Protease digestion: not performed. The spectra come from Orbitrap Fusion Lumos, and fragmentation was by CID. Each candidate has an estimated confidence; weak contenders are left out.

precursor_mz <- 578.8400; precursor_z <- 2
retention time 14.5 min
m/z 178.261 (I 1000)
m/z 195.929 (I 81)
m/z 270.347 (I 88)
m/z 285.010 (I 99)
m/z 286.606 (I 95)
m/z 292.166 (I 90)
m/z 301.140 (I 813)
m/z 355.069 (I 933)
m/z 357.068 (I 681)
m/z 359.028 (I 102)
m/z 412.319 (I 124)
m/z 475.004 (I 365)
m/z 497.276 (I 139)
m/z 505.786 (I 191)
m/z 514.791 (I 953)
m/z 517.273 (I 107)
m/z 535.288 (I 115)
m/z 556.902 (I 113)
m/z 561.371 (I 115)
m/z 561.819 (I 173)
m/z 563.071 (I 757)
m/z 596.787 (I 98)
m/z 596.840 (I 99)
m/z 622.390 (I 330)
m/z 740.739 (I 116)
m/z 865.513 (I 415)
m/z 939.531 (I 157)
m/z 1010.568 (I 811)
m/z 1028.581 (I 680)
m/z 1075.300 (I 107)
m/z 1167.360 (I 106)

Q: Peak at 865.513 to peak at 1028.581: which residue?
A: Measured gap 163.068 versus residue mass 163.063: a match to tyrosine (Y).

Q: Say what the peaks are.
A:
292.166	b2
497.276	b8-NH3++
505.786	b8++
514.791	y8++
517.273	b4-H2O
535.288	b4
622.390	y5
865.513	y7
939.531	b7
1010.568	b8
1028.581	y8

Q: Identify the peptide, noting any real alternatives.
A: KYKDKYLAK, probability 0.99